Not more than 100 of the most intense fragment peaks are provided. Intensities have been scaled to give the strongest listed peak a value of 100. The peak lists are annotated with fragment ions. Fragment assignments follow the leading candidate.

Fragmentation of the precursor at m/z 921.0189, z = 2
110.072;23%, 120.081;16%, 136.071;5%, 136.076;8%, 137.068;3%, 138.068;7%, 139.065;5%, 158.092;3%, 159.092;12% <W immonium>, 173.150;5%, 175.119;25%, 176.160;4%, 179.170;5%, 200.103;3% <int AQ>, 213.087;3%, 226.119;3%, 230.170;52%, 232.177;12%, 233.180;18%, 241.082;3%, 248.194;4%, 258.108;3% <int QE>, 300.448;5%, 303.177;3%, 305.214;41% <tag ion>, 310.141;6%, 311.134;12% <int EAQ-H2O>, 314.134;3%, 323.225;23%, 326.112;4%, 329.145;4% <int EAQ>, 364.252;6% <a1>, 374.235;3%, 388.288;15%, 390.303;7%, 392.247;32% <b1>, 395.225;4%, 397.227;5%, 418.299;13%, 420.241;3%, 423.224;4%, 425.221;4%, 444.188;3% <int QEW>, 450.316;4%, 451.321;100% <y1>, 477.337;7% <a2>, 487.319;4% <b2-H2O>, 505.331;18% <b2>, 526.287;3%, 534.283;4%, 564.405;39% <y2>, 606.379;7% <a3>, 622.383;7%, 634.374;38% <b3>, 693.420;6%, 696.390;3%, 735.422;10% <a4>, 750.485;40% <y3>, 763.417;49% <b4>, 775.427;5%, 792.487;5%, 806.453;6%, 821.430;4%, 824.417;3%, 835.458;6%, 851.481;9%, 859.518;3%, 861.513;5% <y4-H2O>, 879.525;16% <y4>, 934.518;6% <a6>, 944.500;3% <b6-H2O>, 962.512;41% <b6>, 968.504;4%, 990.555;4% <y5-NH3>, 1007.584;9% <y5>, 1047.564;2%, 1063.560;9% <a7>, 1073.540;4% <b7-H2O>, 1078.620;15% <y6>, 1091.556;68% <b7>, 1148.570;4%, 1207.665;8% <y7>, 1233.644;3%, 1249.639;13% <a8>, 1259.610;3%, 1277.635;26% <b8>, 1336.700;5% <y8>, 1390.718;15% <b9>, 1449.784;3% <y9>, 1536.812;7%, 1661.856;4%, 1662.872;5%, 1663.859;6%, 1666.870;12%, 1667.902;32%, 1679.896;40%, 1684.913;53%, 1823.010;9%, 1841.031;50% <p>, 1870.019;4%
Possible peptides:
* [+304.2071]-SLEEAQEWLK[+304.2071] (0.99)
PTMs: a TMTpro tag on the N-terminus and a TMTpro tag on K10
Chemical formula: C71[13C]14H135N15[15N]4O25
Matched intensity: 57%
Bonds covered: 9 of 9
Protein match: Ethylmalonyl-CoA decarboxylase (ECHDC1, Q9NTX5)
Residues: 241-250
Measured neutral mass: 1840.023 Da

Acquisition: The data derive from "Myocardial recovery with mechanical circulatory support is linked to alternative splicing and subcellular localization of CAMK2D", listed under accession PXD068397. Species: Homo sapiens. Digestion of the proteins employed trypsin. Mass spectrometer used: Q Exactive HF-X. Peaks come from MaxQuant's processed lists, in which most multiply charged fragments are given as 1+.